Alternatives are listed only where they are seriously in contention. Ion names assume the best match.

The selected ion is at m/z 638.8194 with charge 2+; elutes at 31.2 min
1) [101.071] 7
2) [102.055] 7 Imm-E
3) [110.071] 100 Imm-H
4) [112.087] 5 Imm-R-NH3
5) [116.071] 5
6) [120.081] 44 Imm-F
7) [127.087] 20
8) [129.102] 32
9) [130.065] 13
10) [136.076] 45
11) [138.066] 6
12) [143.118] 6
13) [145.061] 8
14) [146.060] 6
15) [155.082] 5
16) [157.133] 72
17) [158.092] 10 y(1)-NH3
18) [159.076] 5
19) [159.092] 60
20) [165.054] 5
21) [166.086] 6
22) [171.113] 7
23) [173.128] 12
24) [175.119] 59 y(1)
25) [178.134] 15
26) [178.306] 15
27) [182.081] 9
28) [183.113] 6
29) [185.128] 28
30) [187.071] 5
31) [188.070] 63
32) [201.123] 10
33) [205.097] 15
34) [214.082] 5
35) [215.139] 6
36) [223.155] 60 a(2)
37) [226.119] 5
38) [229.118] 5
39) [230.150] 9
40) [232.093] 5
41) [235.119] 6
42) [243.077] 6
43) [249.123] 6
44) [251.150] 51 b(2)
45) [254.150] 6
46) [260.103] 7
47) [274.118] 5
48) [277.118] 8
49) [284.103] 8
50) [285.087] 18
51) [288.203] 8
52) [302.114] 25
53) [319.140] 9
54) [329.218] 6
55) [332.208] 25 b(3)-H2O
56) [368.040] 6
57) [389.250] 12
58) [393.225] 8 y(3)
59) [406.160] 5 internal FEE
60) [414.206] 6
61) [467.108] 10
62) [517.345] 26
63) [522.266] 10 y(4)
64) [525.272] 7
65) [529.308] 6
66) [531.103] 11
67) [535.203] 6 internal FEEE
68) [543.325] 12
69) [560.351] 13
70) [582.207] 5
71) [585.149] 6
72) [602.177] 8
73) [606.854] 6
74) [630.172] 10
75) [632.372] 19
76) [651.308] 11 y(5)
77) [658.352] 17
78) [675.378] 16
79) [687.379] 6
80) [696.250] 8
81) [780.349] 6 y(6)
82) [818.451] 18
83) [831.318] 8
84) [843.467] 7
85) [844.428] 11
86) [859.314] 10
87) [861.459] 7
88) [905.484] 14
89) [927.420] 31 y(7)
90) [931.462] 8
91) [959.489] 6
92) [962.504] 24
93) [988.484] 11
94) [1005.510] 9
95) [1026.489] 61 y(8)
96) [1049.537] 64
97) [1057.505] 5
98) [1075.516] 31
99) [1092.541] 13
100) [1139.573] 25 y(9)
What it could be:
1. HLVFEEEFAR (0.99)
Modifications: none; Molecular formula: C59H85N15O17; Calculated monoisotopic mass: 1275.6248 Da; Precursor mass error: -0.4 ppm; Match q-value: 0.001; Protein: Eukaryotic translation initiation factor 3 subunit I (O3P69_009502, A0AAW0SVH6); Observed mass: 1275.624 Da; Order not fixed by the main ion series: F8-A9

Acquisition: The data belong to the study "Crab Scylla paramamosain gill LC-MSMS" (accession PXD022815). The sample originates from Scylla paramamosain. Cleavage enzyme: trypsin. Fragmentation: HCD; instrument: Orbitrap Fusion Lumos.